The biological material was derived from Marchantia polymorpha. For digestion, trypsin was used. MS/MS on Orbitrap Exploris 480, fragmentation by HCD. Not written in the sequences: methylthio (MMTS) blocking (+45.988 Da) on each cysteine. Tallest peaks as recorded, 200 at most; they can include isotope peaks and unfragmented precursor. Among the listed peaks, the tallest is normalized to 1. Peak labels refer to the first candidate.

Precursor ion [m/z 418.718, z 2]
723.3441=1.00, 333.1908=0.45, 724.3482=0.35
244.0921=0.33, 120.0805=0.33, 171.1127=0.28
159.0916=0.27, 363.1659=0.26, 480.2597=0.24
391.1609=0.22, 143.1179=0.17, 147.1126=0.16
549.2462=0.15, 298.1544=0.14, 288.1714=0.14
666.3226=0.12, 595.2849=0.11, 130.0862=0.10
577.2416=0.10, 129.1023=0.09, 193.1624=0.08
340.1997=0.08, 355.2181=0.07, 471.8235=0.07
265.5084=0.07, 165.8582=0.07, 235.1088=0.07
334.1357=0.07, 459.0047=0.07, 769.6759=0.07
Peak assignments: 147.11 y1 +K, 333.19 y2 +W, 480.26 y3 +F, 595.28 y4 +D, 666.32 y5 +A, 723.34 y6 +G, 171.11 b2 +IG, 129.10 y1-18, 130.09 y1-17, 143.12 a2, 244.09 internal GAD, 391.16 internal GADF, 120.08 Imm-F, 159.09 Imm-W, 724.35 y6 13C
Interpretation: IGADFWK (99%)
Modified residues: none
Formula: C41H57N9O10
Monoisotopic mass: 835.4228 Da
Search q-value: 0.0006
Protein match: H/ACA ribonucleoprotein complex non-core subunit NAF1 (AXG93_2255s1270, A0A176W7C2)
Taxon: Marchantia polymorpha